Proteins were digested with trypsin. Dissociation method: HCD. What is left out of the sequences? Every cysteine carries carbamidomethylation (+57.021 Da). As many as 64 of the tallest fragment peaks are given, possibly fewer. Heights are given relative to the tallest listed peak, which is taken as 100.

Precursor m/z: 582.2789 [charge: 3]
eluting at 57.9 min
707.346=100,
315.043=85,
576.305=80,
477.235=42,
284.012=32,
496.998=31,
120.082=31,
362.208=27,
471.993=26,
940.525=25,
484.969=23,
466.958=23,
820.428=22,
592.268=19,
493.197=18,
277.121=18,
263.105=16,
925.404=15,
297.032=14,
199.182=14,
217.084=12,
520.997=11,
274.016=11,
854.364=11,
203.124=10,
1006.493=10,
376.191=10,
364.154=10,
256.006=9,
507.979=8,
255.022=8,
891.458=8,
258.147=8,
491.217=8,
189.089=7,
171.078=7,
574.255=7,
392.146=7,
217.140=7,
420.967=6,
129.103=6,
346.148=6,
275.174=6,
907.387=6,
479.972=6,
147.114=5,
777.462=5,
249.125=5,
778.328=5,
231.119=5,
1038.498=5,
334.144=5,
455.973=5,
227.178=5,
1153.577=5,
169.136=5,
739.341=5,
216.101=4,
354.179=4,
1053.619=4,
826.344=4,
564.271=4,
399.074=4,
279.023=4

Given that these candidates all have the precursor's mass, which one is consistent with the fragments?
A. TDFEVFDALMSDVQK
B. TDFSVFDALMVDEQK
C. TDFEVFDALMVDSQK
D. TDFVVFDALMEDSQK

C, which is TDFEVFDALMVDSQK.

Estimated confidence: 0.99
Fragment annotation: immonium F (120.082), y1-H2O (129.103), y1 (147.114), a2 (189.089), internal MV-CO (203.124), internal SQ (216.101), b2 (217.084), internal MV (231.119), internal FE-CO (249.125), y2-NH3 (258.147), internal DF (263.105), y2 (275.174), internal FE (277.121), internal FDA (334.144), b3-H2O (346.148), y6^2 (354.179), y3 (362.208), b3 (364.154), internal FEV (376.191), internal DFE (392.146), y4 (477.235), internal DFEV (491.217), b4 (493.197), a5 (564.271), b5-H2O (574.255), y5 (576.305), b5 (592.268), y6 (707.346), b6 (739.341), y7 (820.428), b7 (854.364), y8 (891.458), b8-H2O (907.387), b8 (925.404), y9 (1006.493), b9 (1038.498), y10 (1153.577)